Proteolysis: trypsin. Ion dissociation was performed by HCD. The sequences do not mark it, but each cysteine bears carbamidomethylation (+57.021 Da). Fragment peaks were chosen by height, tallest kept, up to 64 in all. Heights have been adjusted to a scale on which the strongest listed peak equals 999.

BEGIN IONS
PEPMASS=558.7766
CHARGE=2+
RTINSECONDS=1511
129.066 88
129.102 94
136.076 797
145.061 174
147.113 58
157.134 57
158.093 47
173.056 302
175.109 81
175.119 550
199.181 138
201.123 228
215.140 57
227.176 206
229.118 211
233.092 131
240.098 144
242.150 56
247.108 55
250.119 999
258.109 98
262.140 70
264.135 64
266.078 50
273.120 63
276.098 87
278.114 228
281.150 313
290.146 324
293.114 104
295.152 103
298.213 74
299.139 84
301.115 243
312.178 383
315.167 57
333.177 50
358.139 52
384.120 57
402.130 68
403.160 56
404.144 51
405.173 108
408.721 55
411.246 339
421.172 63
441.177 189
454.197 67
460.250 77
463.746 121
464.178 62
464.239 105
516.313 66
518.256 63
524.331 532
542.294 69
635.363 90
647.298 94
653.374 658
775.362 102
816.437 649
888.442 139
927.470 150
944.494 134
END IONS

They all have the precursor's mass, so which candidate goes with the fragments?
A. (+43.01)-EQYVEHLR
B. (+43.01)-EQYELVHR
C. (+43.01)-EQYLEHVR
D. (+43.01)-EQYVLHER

B fits best. Matches (b and y ions) = 8 for A, 11 for B, 9 for C and 8 for D.

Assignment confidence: 0.99
Peak assignments: 136.08 is immonium Y; 145.06 is a(1); 158.09 is y(1)-NH3; 173.06 is b(1); 175.12 is y(1); 273.12 is a(2); 293.11 is internal YE; 295.15 is y(2)-NH3; 301.12 is b(2); 312.18 is y(2); 403.16 is internal QYE-H2O; 408.72 is y(6)++; 411.25 is y(3); 421.17 is internal QYE; 463.75 is y(7)-H2O++; 464.18 is b(3); 464.24 is y(7)-NH3++; 524.33 is y(4); 635.36 is y(5)-H2O; 653.37 is y(5); 816.44 is y(6); 927.47 is y(7)-NH3; 944.49 is y(7)